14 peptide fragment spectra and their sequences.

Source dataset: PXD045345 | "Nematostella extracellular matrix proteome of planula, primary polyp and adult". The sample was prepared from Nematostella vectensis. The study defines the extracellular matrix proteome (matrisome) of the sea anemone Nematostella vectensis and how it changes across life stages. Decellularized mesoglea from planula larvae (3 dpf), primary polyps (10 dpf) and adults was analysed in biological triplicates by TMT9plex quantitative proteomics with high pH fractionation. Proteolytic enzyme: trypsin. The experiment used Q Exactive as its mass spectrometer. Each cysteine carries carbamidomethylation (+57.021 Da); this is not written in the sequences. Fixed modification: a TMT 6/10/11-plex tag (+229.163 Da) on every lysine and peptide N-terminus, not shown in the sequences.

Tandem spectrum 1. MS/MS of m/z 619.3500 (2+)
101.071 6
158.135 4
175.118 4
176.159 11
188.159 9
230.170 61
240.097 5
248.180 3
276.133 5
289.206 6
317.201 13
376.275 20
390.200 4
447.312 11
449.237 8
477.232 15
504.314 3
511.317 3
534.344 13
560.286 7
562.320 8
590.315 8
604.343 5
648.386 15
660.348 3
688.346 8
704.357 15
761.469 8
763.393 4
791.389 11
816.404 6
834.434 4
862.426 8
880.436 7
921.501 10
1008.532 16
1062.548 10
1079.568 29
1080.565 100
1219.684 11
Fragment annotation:
- y_1, 376.275
- y_2, 447.312
- y_3, 534.344
- y_4, 648.386
- y_5, 761.469
- y_6, 921.501
- b_1, 317.201
- b_2, 477.232
- b_3, 590.315
- b_4, 704.357
- b_5, 791.389
- b_6, 862.426
- a_1, 289.206
- a_2, 449.237
- a_3, 562.320
- a_5, 763.393
- a_6, 834.434
- cleaved tag, 230.170
Plausible peptides:
- SCLNSAK, 99%
Molecular formula: C46[13C]8H94N12[15N]2O16S; Precursor mass error: -3.8 ppm; Observed mass: 1236.685 Da

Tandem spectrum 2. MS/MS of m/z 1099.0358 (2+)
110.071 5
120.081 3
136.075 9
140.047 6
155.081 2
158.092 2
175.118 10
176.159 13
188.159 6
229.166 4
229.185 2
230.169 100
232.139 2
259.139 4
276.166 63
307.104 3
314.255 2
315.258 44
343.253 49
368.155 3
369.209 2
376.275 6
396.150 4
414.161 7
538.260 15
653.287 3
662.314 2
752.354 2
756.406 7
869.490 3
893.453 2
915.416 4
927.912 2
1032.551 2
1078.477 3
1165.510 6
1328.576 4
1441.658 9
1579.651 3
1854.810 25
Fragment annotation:
- y_1, 175.118
- y_2, 276.166
- y_4, 538.260
- y_5, 653.287
- y_6, 752.354
- y_7, 915.416
- y_8, 1078.477
- y_9, 1165.510
- y_10, 1328.576
- y_11, 1441.658
- y_16, 1854.810
- y_16^2, 927.912
- b_1, 343.253
- b_6, 756.406
- b_7, 869.490
- b_8, 1032.551
- y_1-17, 158.092
- y_2-17, 259.139
- a_1, 315.258
- int. PG, 155.081
- int. PGSGD, 414.161
- F immonium, 120.081
- Y immonium, 136.075
- cleaved tag, 230.169
Plausible peptides:
- IPGSGDLYSYYVDFDTR, 99%
Molecular formula: C98[13C]4H146N21[15N]O32; Precursor mass error: -0.3 ppm; Observed mass: 2196.057 Da

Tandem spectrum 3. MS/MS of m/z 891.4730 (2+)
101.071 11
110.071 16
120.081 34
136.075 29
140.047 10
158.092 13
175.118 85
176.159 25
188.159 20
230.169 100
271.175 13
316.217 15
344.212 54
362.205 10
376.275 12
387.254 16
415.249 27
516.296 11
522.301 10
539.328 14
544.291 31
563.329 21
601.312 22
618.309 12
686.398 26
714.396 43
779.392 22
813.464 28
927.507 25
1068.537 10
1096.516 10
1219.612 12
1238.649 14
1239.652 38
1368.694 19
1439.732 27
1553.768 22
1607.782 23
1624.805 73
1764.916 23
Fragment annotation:
- y_1, 175.118
- y_4, 563.329
- y_8, 1068.537
- y_10, 1238.649
- b_1, 344.212
- b_2, 415.249
- b_3, 544.291
- b_4, 601.312
- b_5, 714.396
- b_6, 813.464
- b_7, 927.507
- b_9, 1219.612
- y_1-17, 158.092
- y_2-17, 271.175
- a_1, 316.217
- a_2, 387.254
- a_3, 516.296
- a_5, 686.398
- Q immonium, 101.071
- F immonium, 120.081
- Y immonium, 136.075
- cleaved tag, 230.169
Plausible peptides:
- NAEGLVNYEQFLR, 99%
Molecular formula: C77[13C]4H125N20[15N]O24; Precursor mass error: +0.2 ppm; Observed mass: 1780.931 Da

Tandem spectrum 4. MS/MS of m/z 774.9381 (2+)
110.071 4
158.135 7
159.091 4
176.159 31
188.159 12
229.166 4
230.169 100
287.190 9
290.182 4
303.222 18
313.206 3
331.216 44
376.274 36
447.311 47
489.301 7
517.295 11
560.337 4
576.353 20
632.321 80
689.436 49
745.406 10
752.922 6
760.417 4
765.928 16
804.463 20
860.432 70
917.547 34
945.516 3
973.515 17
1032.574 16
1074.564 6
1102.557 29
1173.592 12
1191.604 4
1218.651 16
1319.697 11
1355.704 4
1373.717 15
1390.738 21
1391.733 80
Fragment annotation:
- y_1, 376.274
- y_2, 447.311
- y_3, 576.353
- y_4, 689.436
- y_5, 804.463
- y_6, 917.547
- y_7, 1032.574
- y_8, 1218.651
- b_1, 331.216
- b_2, 517.295
- b_3, 632.321
- b_4, 745.406
- b_5, 860.432
- b_6, 973.515
- b_7, 1102.557
- b_8, 1173.592
- a_1, 303.222
- a_2, 489.301
- a_6, 945.516
- a_7, 1074.564
- p-18^2, 765.928
- W immonium, 159.091
- cleaved tag, 230.169
Plausible peptides:
- TWDLDLEAK, 99%
Molecular formula: C65[13C]8H115N13[15N]2O21; Precursor mass error: +1.0 ppm; Observed mass: 1547.862 Da

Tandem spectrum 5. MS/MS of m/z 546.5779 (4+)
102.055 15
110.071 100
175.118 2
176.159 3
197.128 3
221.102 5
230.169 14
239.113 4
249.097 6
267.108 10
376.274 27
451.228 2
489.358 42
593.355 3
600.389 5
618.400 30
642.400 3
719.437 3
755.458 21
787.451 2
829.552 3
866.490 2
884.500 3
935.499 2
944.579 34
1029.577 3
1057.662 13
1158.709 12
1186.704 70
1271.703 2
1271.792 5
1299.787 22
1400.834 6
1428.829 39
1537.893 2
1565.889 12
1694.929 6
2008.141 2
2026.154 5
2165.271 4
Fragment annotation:
- y_1, 376.274
- y_2, 489.358
- y_3, 618.400
- y_4, 755.458
- y_5, 884.500
- b_3, 829.552
- b_4, 944.579
- b_5, 1057.662
- b_6, 1186.704
- b_7, 1299.787
- b_8, 1428.829
- b_9, 1565.889
- b_10, 1694.929
- y_3-18, 600.389
- y_5-18, 866.490
- a_6, 1158.709
- a_7, 1271.792
- a_8, 1400.834
- a_9, 1537.893
- int. EH-28, 239.113
- int. EH-18, 249.097
- int. EH, 267.108
- E immonium, 102.055
- H immonium, 110.071
- cleaved tag, 230.169
Plausible peptides:
- LKEDLEIEHELK, 99%
Molecular formula: C90[13C]12H170N19[15N]3O29; Precursor mass error: +0.3 ppm; Observed mass: 2182.282 Da

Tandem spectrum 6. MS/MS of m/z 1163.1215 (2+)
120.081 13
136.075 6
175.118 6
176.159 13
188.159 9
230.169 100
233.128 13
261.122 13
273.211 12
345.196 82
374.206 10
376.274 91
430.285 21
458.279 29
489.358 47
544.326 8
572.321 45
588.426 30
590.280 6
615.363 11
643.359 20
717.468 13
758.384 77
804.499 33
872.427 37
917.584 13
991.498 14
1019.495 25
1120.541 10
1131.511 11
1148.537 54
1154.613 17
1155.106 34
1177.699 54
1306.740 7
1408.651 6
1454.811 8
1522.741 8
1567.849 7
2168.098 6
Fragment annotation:
- y_1, 376.274
- y_2, 489.358
- y_3, 588.426
- y_4, 717.468
- y_5, 804.499
- y_6, 917.584
- y_8, 1177.699
- y_9, 1306.740
- y_11, 1567.849
- b_1, 345.196
- b_2, 458.279
- b_3, 572.321
- b_4, 643.359
- b_5, 758.384
- b_6, 872.427
- b_7, 1019.495
- b_8, 1148.537
- b_10, 1408.651
- b_8-17, 1131.511
- a_2, 430.285
- a_3, 544.326
- a_4, 615.363
- a_7, 991.498
- a_8, 1120.541
- p-17^2, 1154.613
- int. PY-28, 233.128
- int. PY, 261.122
- int. PYL, 374.206
- int. PYLSE, 590.280
- F immonium, 120.081
- Y immonium, 136.075
- cleaved tag, 230.169
- p-17^2+i, 1155.106
Plausible peptides:
- DINADNFEPYLSEVLK, 99%
Molecular formula: C100[13C]8H167N21[15N]2O33; Precursor mass error: -0.9 ppm; Observed mass: 2324.228 Da

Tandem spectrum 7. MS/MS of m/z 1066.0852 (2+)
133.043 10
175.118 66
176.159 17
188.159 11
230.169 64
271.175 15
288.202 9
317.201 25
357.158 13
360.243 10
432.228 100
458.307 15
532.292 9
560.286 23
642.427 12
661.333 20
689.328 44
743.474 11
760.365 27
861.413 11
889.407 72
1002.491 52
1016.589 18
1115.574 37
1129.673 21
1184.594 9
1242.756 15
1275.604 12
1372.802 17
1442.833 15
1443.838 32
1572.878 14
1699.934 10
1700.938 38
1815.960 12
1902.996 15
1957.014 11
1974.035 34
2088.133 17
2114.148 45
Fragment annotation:
- y_1, 175.118
- y_2, 288.202
- y_4, 458.307
- y_6, 642.427
- y_7, 743.474
- y_9, 1016.589
- y_10, 1129.673
- y_11, 1242.756
- y_13, 1442.833
- y_15, 1699.934
- b_1, 317.201
- b_2, 432.228
- b_3, 560.286
- b_4, 689.328
- b_5, 760.365
- b_6, 889.407
- b_7, 1002.491
- b_8, 1115.574
- b_9, 1275.604
- y_2-17, 271.175
- a_3, 532.292
- a_4, 661.333
- a_6, 861.413
- C(cam) immonium, 133.043
- cleaved tag, 230.169
Plausible peptides:
- SDQEAEILCLTAIGIIR, 99%
Molecular formula: C89[13C]4H160N23[15N]O30S; Precursor mass error: +0.0 ppm; Observed mass: 2130.156 Da

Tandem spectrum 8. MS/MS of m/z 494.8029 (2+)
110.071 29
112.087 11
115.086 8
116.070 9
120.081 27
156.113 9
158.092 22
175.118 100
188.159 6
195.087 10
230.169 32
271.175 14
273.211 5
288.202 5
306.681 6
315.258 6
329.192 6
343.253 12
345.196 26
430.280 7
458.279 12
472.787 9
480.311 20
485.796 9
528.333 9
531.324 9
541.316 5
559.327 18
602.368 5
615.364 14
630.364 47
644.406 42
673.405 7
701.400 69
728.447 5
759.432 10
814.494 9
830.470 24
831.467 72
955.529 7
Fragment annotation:
- y_1, 175.118
- y_2, 288.202
- y_4, 430.280
- y_5, 531.324
- y_6, 644.406
- b_1, 345.196
- b_2, 458.279
- b_3, 559.327
- b_4, 630.364
- b_5, 701.400
- y_1-17, 158.092
- y_2-17, 271.175
- b_3-18, 541.316
- a_4, 602.368
- a_5, 673.405
- p-18^2, 485.796
- R-17 immonium, 112.087
- cleaved tag, 230.169
Plausible peptides:
- DITAALR, 99%
Molecular formula: C40[13C]4H78N11[15N]O13; Precursor mass error: -0.3 ppm; Observed mass: 987.591 Da

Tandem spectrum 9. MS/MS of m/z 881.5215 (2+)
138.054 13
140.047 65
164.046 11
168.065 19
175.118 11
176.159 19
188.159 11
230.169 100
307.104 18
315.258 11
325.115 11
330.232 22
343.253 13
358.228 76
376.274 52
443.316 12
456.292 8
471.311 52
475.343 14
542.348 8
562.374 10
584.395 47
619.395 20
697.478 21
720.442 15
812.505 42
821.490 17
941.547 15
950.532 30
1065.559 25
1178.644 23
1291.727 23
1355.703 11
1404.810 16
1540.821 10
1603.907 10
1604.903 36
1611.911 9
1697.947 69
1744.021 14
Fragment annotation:
- y_1, 376.274
- y_2, 475.343
- y_3, 562.374
- y_4, 619.395
- y_5, 720.442
- y_6, 821.490
- y_7, 950.532
- y_8, 1065.559
- y_9, 1178.644
- y_10, 1291.727
- y_11, 1404.810
- b_1, 358.228
- b_2, 471.311
- b_3, 584.395
- b_4, 697.478
- b_5, 812.505
- b_6, 941.547
- a_1, 330.232
- a_2, 443.316
- cleaved tag, 230.169
Plausible peptides:
- QILLDETTGSVK, 99%
Molecular formula: C72[13C]8H138N16[15N]2O25; Precursor mass error: -0.3 ppm; Observed mass: 1761.028 Da

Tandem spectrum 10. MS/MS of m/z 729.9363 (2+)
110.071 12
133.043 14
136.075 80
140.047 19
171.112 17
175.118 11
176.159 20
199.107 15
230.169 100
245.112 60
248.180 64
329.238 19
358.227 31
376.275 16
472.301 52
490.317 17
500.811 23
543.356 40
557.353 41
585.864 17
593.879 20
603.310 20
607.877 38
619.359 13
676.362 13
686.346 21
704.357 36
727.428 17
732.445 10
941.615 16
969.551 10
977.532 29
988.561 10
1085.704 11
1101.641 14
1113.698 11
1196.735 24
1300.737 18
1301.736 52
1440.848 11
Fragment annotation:
- y_1, 376.275
- y_2, 490.317
- y_3, 619.359
- y_4, 732.445
- y_6, 988.561
- y_7, 1101.641
- b_1, 358.227
- b_4, 727.428
- b_6, 969.551
- cleaved tag, 230.169
Plausible peptides:
- QLQQLENK, 90%
Molecular formula: C58[13C]8H113N15[15N]2O19; Precursor mass error: -1.9 ppm; Observed mass: 1457.858 Da

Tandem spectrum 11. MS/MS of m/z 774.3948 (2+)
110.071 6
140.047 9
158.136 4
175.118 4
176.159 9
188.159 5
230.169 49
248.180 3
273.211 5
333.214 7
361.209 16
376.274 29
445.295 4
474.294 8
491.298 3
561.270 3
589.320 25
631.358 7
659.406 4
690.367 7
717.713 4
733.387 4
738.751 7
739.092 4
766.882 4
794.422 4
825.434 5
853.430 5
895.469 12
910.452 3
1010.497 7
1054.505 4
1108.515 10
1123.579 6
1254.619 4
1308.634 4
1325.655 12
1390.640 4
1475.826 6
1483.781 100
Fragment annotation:
- y_1, 376.274
- y_2, 491.298
- b_1, 361.209
- b_2, 474.294
- b_3, 589.320
- b_4, 690.367
- b_5, 853.430
- b_6, 910.452
- y_4-64, 631.358
- y_5-64, 794.422
- y_6-64, 895.469
- y_7-64, 1010.497
- y_8-64, 1123.579
- b_8-64, 1108.515
- a_1, 333.214
- a_5, 825.434
- cleaved tag, 230.169
Plausible peptides:
- MIDTYGM[Oxidation]DK, 99%
Molecular formula: C61[13C]8H112N12[15N]2O21S2; Precursor mass error: -1.7 ppm; Observed mass: 1546.775 Da

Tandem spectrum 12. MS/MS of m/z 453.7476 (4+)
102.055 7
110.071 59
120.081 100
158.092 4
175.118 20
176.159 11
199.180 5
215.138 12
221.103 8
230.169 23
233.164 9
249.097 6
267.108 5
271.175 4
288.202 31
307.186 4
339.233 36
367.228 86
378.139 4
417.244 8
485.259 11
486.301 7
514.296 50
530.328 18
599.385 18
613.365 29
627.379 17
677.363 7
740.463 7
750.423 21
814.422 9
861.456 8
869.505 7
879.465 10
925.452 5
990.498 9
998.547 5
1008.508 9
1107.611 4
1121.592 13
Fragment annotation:
- y_1, 175.118
- y_2, 288.202
- y_3, 417.244
- y_4, 530.328
- y_5, 677.363
- y_6, 814.422
- b_1, 367.228
- b_2, 514.296
- b_3, 627.379
- b_4, 740.463
- b_5, 869.505
- b_6, 998.547
- y_1-17, 158.092
- y_2-17, 271.175
- y_5-64, 613.365
- y_6-64, 750.423
- y_7-64, 879.465
- y_7-18, 925.452
- y_8-64, 1008.508
- y_9-64, 1121.592
- a_1, 339.233
- a_2, 486.301
- a_3, 599.385
- int. EH-18, 249.097
- int. EH, 267.108
- int. ILEE, 485.259
- E immonium, 102.055
- H immonium, 110.071
- F immonium, 120.081
- cleaved tag, 230.169
Plausible peptides:
- HFILEEHM[Oxidation]LEIR, 99%
Molecular formula: C79[13C]4H131N20[15N]O22S; Precursor mass error: +0.6 ppm; Observed mass: 1810.961 Da

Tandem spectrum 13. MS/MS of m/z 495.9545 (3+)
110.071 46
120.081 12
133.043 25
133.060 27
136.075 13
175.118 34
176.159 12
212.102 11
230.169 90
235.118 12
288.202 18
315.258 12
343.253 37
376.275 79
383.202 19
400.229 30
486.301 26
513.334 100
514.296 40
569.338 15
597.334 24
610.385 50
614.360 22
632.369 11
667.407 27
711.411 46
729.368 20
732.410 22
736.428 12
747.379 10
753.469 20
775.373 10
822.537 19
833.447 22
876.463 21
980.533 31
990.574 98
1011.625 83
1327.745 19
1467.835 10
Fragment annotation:
- y_1, 376.275
- y_2, 513.334
- y_3, 610.385
- y_4, 667.407
- y_7, 980.533
- b_1, 343.253
- b_4, 732.410
- b_6, 876.463
- y_5-18, 736.428
- a_1, 315.258
- H immonium, 110.071
- Y immonium, 136.075
- cleaved tag, 230.169
Plausible peptides:
- LYPESGPHK, 99%
Molecular formula: C63[13C]8H110N14[15N]2O18; Precursor mass error: +1.6 ppm; Observed mass: 1484.842 Da

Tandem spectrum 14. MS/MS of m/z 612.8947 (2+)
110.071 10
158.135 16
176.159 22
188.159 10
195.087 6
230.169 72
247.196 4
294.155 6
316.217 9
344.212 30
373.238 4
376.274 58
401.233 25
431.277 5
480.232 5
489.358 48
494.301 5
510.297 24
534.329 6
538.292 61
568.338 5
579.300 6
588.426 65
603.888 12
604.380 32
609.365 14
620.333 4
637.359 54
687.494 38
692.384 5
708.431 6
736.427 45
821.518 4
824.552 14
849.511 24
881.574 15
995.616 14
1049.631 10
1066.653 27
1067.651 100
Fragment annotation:
- y_1, 376.274
- y_2, 489.358
- y_3, 588.426
- y_4, 687.494
- y_5, 824.552
- y_6, 881.574
- b_1, 344.212
- b_2, 401.233
- b_3, 538.292
- b_4, 637.359
- b_5, 736.427
- b_6, 849.511
- b_4-17, 620.333
- a_1, 316.217
- a_2, 373.238
- a_3, 510.297
- a_4, 609.365
- a_5, 708.431
- a_6, 821.518
- p-18^2, 603.888
- p-17^2, 604.380
- int. GH, 195.087
- int. GHV, 294.155
- H immonium, 110.071
- cleaved tag, 230.169
Plausible peptides:
- NGHVVIK, 99%
Molecular formula: C50[13C]8H99N13[15N]2O13; Precursor mass error: -0.6 ppm; Observed mass: 1223.775 Da